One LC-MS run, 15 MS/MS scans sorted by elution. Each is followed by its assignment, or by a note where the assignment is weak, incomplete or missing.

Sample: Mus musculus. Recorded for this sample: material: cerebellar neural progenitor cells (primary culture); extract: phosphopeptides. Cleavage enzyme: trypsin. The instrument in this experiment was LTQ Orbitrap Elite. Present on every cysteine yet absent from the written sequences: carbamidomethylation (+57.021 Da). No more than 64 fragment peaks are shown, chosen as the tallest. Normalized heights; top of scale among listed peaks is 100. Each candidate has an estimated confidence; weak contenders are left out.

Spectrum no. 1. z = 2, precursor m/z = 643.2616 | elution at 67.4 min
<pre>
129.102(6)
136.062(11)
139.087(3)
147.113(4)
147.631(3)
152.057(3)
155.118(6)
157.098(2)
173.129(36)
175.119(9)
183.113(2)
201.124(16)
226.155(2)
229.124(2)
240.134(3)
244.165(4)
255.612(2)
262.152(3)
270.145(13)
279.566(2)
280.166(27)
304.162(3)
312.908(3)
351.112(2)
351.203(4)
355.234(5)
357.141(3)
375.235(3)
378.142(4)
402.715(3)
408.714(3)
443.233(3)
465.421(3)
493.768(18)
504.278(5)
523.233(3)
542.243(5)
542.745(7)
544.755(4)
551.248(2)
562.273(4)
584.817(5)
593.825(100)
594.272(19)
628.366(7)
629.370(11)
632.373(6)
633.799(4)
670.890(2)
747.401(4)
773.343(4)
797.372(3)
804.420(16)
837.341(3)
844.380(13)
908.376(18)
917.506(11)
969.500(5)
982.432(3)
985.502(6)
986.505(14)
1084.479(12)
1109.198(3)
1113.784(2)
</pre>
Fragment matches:
- 175.119: y1 +R
- 304.162: y2 +E
- 837.341: y6
- 908.376: y7 +A
- 378.142: b3 +S[Phospho]PL
- 773.343: y6-CH4SO
- 844.380: y7-CH4SO
- 551.248: y9-NH3++
- 280.166: b3-H3PO4
- 351.203: b4-H3PO4
- 594.272: precursor-H3PO4++
Interpretation: S[Phospho]PLAQM[Oxidation]EEER (fairly confident)
Modified residues: phosphorylation on S1 and oxidation on M6 | Matched intensity: 20%

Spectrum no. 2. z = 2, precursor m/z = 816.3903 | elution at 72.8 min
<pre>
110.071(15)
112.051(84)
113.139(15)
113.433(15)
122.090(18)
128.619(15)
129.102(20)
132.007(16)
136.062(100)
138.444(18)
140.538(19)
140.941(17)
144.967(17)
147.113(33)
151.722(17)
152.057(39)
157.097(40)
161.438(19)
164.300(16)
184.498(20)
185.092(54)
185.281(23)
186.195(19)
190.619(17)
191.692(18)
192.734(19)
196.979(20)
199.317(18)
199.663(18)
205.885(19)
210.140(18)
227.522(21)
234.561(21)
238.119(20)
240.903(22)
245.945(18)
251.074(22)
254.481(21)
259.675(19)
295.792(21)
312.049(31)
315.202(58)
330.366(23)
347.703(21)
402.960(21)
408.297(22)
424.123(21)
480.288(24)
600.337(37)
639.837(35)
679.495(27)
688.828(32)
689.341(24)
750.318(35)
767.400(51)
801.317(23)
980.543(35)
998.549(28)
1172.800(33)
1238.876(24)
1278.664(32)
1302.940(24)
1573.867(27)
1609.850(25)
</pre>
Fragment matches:
- 147.113: y1 +K
- 315.202: y3 +PA
- 600.337: y6 +PST
- 998.549: y10
- 688.828: y13++ +PS[Phospho]N
- 185.092: b2 +SP
- 129.102: y1-H2O
- 980.543: y10-H2O
- 1278.664: y13-H3PO4
- 639.837: y13-H3PO4++
- 238.119: b3-H2O
- 157.097: a2
- 767.400: precursor-H3PO4++
Interpretation: SPAPS[Phospho]NPTLSPSTPAK (leaning); SPAPSNPTLS[Phospho]PSTPAK (doubtful)
The site of the modification is ambiguous.

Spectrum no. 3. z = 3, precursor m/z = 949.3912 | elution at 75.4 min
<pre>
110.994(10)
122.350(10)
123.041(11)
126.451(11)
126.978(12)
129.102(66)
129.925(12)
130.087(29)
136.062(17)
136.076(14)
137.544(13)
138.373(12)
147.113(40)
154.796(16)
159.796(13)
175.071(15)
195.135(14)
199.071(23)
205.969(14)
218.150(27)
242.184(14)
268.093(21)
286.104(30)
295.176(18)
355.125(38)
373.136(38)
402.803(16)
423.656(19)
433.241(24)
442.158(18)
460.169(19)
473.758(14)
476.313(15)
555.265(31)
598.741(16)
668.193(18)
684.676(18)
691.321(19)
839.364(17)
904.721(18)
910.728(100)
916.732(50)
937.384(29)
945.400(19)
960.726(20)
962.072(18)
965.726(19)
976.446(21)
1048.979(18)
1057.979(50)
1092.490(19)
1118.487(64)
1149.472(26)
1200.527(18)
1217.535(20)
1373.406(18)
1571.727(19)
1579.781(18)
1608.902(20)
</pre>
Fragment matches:
- 147.113: y1 +K
- 218.150: y2 +A
- 433.241: y4 +SQ
- 555.265: y9++
- 945.400: y15++
- 1057.979: y17++ +PK
- 129.102: y1-H2O
- 130.087: y1-NH3
- 1092.490: y9-NH3
- 1048.979: y17-H2O++
- 199.071: b2-H2O
- 286.104: b3-H2O
- 373.136: b4-H2O
- 460.169: b5-H2O
- 916.732: precursor-H3PO4+++
- 136.076: Y immonium
Interpretation: [Acetyl]-SSSSSSS[Phospho]PKEETYEEDREFESQAK (tentative); [Acetyl]-SS[Phospho]SSSSSPKEETYEEDREFESQAK (doubtful); [Acetyl]-SSS[Phospho]SSSSPKEETYEEDREFESQAK (doubtful); [Acetyl]-S[Phospho]SSSSSSPKEETYEEDREFESQAK (doubtful)
The site of the modification is ambiguous.

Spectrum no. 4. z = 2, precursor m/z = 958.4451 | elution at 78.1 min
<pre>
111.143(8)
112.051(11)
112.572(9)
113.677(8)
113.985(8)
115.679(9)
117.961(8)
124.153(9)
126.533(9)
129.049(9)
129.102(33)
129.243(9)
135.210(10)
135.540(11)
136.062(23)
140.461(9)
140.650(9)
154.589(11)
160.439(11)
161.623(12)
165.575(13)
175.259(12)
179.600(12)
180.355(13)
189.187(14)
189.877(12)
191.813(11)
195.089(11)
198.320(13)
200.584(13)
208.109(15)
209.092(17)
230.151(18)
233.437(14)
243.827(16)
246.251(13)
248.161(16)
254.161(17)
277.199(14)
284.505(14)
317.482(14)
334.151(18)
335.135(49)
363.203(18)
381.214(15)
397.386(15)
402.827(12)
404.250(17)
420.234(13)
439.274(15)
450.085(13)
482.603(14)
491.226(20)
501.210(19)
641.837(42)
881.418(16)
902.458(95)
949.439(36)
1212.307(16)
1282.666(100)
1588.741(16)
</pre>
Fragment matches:
- 248.161: y2 +TK
- 404.250: y4 +GV
- 902.458: y9
- 1282.666: y13
- 641.837: y13++
- 129.102: y1-H2O
- 230.151: y2-H2O
- 208.109: b2-H2O
- 209.092: b2-NH3
- 949.439: precursor-H2O++
- 381.214: PPSV internal
Interpretation: QPGS[Phospho]PSPPSVPESGQGVTK (tentative); QPGSPS[Phospho]PPSVPESGQGVTK (doubtful)
The site of the modification is ambiguous.

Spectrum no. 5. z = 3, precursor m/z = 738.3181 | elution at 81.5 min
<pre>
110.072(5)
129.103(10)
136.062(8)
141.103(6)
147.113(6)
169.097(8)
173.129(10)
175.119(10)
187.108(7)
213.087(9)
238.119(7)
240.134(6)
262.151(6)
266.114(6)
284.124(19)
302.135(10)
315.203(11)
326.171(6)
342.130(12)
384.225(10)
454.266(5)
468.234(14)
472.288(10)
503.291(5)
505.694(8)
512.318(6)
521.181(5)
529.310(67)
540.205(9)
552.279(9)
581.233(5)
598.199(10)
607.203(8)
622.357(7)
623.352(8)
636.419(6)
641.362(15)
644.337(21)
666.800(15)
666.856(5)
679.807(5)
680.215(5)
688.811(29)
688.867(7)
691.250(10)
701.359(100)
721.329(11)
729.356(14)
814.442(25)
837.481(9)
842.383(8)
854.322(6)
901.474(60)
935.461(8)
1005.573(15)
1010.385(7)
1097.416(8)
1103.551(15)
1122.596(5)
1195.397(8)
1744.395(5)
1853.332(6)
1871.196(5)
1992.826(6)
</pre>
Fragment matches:
- 175.119: y1 +R
- 262.151: y2 +S
- 472.288: y4 +PL
- 529.310: y5 +G
- 644.337: y6 +D
- 701.359: y7 +G
- 814.442: y8 +L
- 901.474: y9 +S
- 607.203: b12++
- 1195.397: b12-H2O
- 598.199: b12-H2O++
- 691.250: b14-H2O++
- 169.097: SV-H2O internal
- 187.108: SV internal
- 110.072: H immonium
Interpretation: SS[Phospho]SGSEHSTEGSVSLGDGPLSR (doubtful); S[Phospho]SSGSEHSTEGSVSLGDGPLSR (doubtful); SSS[Phospho]GSEHSTEGSVSLGDGPLSR (doubtful); SSSGS[Phospho]EHSTEGSVSLGDGPLSR (doubtful)
The site of the modification is ambiguous.

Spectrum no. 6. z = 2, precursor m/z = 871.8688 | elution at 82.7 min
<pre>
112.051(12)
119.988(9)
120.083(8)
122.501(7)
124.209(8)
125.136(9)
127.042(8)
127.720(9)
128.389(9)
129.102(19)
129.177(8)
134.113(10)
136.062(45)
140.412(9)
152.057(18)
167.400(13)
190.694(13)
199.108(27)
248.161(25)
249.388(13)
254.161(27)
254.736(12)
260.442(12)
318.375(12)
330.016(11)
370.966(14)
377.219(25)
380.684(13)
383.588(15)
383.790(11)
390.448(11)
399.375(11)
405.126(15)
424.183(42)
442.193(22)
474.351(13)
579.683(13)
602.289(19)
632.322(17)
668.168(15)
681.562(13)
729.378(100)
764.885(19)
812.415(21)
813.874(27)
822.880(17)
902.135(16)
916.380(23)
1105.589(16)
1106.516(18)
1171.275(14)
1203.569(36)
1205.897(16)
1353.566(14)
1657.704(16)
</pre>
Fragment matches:
- 248.161: y2 +TK
- 632.322: y6
- 729.378: y7 +P
- 1106.516: y10 +PVT[Phospho]
- 1203.569: y11 +P
- 602.289: y11++
- 199.108: b2 +TP
- 129.102: y1-H2O
- 812.415: y8-H3PO4
- 1105.589: y11-H3PO4
- 442.193: b5-H3PO4
- 916.380: b9-H3PO4
- 822.880: precursor-H3PO4++
Interpretation: TPS[Phospho]SSPPVT[Phospho]PPASETK (tentative); TPSSS[Phospho]PPVT[Phospho]PPASETK (doubtful); TPSS[Phospho]SPPVT[Phospho]PPASETK (doubtful); T[Phospho]PSSSPPVT[Phospho]PPASETK (doubtful)
The site of the modification is ambiguous.

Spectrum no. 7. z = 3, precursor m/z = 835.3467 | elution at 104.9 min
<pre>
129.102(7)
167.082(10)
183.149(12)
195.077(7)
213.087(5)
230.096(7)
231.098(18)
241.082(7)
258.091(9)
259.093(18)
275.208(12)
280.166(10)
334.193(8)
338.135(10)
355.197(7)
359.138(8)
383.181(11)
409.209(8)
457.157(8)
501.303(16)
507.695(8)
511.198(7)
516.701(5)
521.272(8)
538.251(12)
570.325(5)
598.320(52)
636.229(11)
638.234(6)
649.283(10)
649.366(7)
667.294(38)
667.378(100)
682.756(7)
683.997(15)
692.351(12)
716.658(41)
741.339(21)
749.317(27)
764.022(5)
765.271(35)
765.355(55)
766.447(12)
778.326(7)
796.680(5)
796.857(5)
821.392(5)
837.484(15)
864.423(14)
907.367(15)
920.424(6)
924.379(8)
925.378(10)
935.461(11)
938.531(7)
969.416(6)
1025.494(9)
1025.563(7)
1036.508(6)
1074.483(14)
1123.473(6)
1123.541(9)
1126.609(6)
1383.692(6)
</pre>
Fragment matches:
- 275.208: y2 +KK
- 501.303: y4 +PE
- 765.355: y6 +PS[Phospho]
- 383.181: y6++
- 864.423: y7 +V
- 935.461: y8 +A
- 1036.508: y9 +T
- 1123.541: y10 +S
- 741.339: y13++ +PCT
- 1123.473: y19++
- 749.317: y19+++
- 259.093: b2 +EE
- 636.229: b5 +PLS[Phospho]
- 765.271: b6 +E
- 129.102: y1-H2O
- 570.325: y5-H3PO4
- 667.378: y6-H3PO4
- 334.193: y6-H3PO4++
- 766.447: y7-H3PO4
- 837.484: y8-H3PO4
- 938.531: y9-H3PO4
- 1025.563: y10-H3PO4
- 1126.609: y11-H3PO4
- 1383.692: y13-H3PO4
- 692.351: y13-H3PO4++
- 796.857: y14-H2O++
- 821.392: y15-H3PO4++
- 969.416: y17-H3PO4++
- 1074.483: y19-H3PO4++
- 241.082: b2-H2O
- 338.135: b3-H2O
- 538.251: b5-H3PO4
- 667.294: b6-H3PO4
- 925.378: b8-H3PO4
- 231.098: a2
- 230.096: PC-CO internal
- 258.091: PC internal
- 355.197: PEK internal
- 359.138: PCT internal
Interpretation: EEPLS[Phospho]EEEPCTSTAVPS[Phospho]PEKK (confident)
Modified residues: phosphorylation on S5 and phosphorylation on S17 | Matched intensity: 68%

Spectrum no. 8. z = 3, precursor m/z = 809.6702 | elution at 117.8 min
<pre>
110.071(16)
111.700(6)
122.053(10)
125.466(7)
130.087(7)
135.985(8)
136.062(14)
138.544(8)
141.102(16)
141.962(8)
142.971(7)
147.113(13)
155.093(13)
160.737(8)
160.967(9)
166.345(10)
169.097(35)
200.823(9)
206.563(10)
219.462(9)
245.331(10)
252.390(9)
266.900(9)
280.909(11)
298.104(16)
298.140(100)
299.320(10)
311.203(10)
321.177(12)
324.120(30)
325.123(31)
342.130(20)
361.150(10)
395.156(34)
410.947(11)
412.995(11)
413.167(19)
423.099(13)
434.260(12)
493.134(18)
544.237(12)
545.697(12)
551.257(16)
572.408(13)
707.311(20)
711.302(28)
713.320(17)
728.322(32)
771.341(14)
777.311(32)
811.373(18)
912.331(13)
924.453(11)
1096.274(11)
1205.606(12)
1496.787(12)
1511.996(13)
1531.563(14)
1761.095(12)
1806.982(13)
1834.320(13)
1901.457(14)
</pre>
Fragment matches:
- 147.113: y1 +K
- 321.177: y3 +SS
- 434.260: y4 +L
- 551.257: b5
- 811.373: b7 +PY
- 924.453: b8 +I
- 130.087: y1-NH3
- 110.071: H immonium
Interpretation: HQDGLPYIDDS[Phospho]PSSS[Phospho]PHLSSK (doubtful); HQDGLPYIDDSPS[Phospho]SS[Phospho]PHLSSK (doubtful); HQDGLPYIDDSPSS[Phospho]S[Phospho]PHLSSK (doubtful); HQDGLPYIDDS[Phospho]PS[Phospho]SSPHLSSK (doubtful)
The site of the modification is ambiguous.

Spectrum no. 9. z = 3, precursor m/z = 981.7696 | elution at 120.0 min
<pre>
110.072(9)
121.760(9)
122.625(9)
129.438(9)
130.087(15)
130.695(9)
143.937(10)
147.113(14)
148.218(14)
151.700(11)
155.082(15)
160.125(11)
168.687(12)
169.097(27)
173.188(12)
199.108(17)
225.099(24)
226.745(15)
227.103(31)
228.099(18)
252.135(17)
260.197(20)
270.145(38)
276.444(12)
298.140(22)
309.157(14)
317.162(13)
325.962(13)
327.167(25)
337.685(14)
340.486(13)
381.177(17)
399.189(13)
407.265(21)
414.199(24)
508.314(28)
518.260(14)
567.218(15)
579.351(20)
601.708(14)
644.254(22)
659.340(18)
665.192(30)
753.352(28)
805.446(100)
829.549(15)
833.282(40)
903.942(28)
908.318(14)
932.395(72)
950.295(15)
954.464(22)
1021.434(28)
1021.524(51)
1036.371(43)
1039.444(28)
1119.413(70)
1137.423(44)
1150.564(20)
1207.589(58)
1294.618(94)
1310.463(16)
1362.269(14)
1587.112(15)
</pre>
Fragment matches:
- 147.113: y1 +K
- 260.197: y2 +L
- 407.265: y3 +F
- 508.314: y4 +T
- 579.351: y5 +A
- 805.446: y7 +PE
- 1021.524: y9 +SE
- 1150.564: y10 +E
- 1207.589: y11 +G
- 1294.618: y12 +S
- 903.942: y18++
- 954.464: y19++ +T
- 225.099: b2 +HS
- 665.192: b6
- 908.318: b9 +SVG
- 1036.371: b11 +GA
- 1137.423: b12 +T
- 130.087: y1-NH3
- 567.218: b6-H3PO4
- 833.282: b8-H2O
- 1039.444: b12-H3PO4
- 1119.413: b12-H2O
- 644.254: b14-H2O++
- 169.097: PA internal
- 199.108: TP internal
- 227.103: EP internal
- 252.135: ATP-H2O internal
- 270.145: ATP internal
- 298.140: PEA internal
- 327.167: GATP internal
- 399.189: PEAT internal
- 414.199: PATGS internal
- 659.340: PEATFL internal
- 110.072: H immonium
Interpretation: HSS[Phospho]TGDSVGGATPATGSVSGESEPEATFLK (leaning); HSST[Phospho]GDSVGGATPATGSVSGESEPEATFLK (doubtful); HS[Phospho]STGDSVGGATPATGSVSGESEPEATFLK (doubtful)
The site of the modification is ambiguous.

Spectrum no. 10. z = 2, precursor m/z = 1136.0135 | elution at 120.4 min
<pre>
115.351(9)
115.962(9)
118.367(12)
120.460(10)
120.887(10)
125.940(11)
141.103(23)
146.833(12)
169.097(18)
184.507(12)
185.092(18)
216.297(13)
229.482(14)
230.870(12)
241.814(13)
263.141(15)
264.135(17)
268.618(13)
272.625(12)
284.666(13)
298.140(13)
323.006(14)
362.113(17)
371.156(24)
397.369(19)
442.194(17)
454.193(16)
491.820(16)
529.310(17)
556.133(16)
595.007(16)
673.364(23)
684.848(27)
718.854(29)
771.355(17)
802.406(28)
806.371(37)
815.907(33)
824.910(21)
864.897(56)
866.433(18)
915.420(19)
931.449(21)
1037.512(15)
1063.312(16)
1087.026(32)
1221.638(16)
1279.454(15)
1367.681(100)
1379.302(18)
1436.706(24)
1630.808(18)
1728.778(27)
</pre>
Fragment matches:
- 529.310: y5
- 673.364: y7 +GS
- 802.406: y8 +E
- 931.449: y9 +E
- 1367.681: y13
- 1728.778: y16 +PPS[Phospho]
- 864.897: y16++
- 915.420: y17++ +T
- 169.097: b2 +AP
- 442.194: b5 +SGE
- 1436.706: y14-H3PO4
- 718.854: y14-H3PO4++
- 1630.808: y16-H3PO4
- 815.907: y16-H3PO4++
- 866.433: y17-H3PO4++
- 806.371: b9-H3PO4
- 141.103: a2
- 1087.026: precursor-H3PO4++
- 185.092: PS internal
- 362.113: PPS[Phospho] internal
- 371.156: PSGE internal
Interpretation: APSGETPPS[Phospho]PPLEEEGSPGLSR (fairly confident)
Modified residues: phosphorylation on S9 | Matched intensity: 57%

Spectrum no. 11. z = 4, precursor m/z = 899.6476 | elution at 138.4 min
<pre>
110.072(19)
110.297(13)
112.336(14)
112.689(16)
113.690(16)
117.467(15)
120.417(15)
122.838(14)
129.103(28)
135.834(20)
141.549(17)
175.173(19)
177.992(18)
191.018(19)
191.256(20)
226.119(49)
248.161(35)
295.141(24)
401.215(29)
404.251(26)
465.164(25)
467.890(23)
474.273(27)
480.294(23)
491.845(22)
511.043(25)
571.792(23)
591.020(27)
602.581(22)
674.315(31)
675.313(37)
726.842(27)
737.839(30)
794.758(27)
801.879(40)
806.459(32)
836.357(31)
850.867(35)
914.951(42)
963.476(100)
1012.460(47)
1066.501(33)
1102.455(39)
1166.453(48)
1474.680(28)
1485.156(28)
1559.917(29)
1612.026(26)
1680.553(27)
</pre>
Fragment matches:
- 248.161: y2 +TK
- 404.251: y4 +GV
- 726.842: y13++
- 1012.460: y18++
- 675.313: y18+++
- 1066.501: b10
- 129.103: y1-H2O
- 914.951: y17-H3PO4++
- 963.476: y18-H3PO4++
- 1474.680: b14-H3PO4
- 737.839: b14-H3PO4++
- 110.072: H immonium
Interpretation: TPQMHGTELANS[Phospho]PQPPPLS[Phospho]PHPCDVVDEGVTK (tentative)

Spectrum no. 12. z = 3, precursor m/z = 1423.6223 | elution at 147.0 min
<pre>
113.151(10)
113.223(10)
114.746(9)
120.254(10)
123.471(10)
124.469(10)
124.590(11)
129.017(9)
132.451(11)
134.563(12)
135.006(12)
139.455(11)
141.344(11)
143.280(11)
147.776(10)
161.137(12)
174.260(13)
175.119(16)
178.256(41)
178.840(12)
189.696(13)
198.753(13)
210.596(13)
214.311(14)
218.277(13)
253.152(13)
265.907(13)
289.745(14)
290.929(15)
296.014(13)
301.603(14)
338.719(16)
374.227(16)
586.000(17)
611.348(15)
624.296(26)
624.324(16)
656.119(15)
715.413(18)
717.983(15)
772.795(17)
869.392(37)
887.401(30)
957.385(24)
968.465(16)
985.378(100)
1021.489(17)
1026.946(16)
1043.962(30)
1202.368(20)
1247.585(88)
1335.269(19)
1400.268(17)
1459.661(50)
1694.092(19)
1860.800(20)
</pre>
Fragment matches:
- 175.119: y1 +R
- 1021.489: y9
- 1247.585: y11 +PE
- 624.296: y11++
- 1459.661: y13 +PD
- 1043.962: y19++
- 985.378: b9
- 887.401: b9-H3PO4
- 957.385: a9
Interpretation: HDSS[Phospho]PPNAVPNTADEGIADTLPENASEPDPESTSSLNQER (tentative); HDS[Phospho]SPPNAVPNTADEGIADTLPENASEPDPESTSSLNQER (doubtful)
The site of the modification is ambiguous.

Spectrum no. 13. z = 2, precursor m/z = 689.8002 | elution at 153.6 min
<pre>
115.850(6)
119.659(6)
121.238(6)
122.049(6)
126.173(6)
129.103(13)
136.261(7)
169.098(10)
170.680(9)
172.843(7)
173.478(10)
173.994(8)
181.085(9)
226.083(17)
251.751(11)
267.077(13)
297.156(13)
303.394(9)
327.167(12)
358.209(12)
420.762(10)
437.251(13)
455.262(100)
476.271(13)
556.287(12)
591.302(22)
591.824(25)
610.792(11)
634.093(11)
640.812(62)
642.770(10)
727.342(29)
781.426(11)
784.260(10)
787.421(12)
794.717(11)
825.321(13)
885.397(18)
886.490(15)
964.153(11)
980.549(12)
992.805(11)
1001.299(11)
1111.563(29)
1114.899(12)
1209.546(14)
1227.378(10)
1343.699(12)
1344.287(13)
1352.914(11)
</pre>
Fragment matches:
- 476.271: y4
- 885.397: y7 +S[Phospho]LE
- 267.077: b2 +VS[Phospho]
- 129.103: y1-H2O
- 787.421: y7-H3PO4
- 886.490: y8-H3PO4
- 169.098: b2-H3PO4
- 297.156: b3-H3PO4
- 640.812: precursor-H3PO4++
Interpretation: VS[Phospho]QVS[Phospho]LESLEK (fairly confident)
Modified residues: phosphorylation on S2 and phosphorylation on S5 | Matched intensity: 23%

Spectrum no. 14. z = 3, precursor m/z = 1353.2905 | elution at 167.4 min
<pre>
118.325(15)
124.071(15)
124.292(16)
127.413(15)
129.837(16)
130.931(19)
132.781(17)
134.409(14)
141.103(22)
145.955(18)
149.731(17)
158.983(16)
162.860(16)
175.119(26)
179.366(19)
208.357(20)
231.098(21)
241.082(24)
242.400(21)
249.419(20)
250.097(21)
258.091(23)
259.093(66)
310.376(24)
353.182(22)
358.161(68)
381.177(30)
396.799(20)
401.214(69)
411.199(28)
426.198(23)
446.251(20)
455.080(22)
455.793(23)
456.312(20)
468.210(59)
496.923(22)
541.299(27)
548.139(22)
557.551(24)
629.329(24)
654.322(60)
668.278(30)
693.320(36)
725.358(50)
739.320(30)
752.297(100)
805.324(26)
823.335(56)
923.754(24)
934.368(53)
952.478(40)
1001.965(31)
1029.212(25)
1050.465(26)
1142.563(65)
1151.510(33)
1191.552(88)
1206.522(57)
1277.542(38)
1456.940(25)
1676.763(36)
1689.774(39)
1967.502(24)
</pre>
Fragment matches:
- 175.119: y1 +R
- 401.214: y3 +PE
- 752.297: y6 +PSS[Phospho]
- 823.335: y7 +A
- 1050.465: y9 +VQ
- 1151.510: y10 +T
- 1689.774: y15
- 1191.552: y22++
- 259.093: b2 +EE
- 358.161: b3 +V
- 1676.763: b16
- 654.322: y6-H3PO4
- 725.358: y7-H3PO4
- 805.324: y7-H2O
- 934.368: y8-NH3
- 952.478: y9-H3PO4
- 1142.563: y22-H3PO4++
- 241.082: b2-H2O
- 231.098: a2
- 258.091: PC internal
- 381.177: PGPE internal
- 411.199: PGQQ internal
- 426.198: PAQE internal
- 468.210: PGSPE internal
- 668.278: PCPGQQ internal
Interpretation: EEVIPGSPEPCPGQQAPGPEPSQPAQELTVQAPSS[Phospho]PER (leaning); EEVIPGSPEPCPGQQAPGPEPSQPAQELTVQAPS[Phospho]SPER (doubtful)
The site of the modification is ambiguous.

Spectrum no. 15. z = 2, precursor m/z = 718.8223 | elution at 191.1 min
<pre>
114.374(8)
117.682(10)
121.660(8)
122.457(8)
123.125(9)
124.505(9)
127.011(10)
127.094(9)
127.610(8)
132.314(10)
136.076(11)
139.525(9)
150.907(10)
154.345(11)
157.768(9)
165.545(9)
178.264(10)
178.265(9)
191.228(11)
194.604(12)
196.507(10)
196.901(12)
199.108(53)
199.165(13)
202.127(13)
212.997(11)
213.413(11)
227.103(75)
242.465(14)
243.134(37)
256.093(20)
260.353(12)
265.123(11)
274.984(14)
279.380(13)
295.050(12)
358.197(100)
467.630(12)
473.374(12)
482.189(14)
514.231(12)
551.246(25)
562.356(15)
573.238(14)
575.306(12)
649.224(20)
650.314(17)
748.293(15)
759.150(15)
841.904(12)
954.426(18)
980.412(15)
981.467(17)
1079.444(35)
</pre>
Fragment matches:
- 358.197: y3 +PEL
- 748.293: b7
- 1079.444: b10 +PYA
- 243.134: y2-H2O
- 650.314: b7-H3PO4
- 981.467: b10-H3PO4
- 649.224: PS[Phospho]PTGE internal
- 136.076: Y immonium
Interpretation: VPS[Phospho]PTGEPYAPEL (tentative); VPSPT[Phospho]GEPYAPEL (doubtful)
The site of the modification is ambiguous.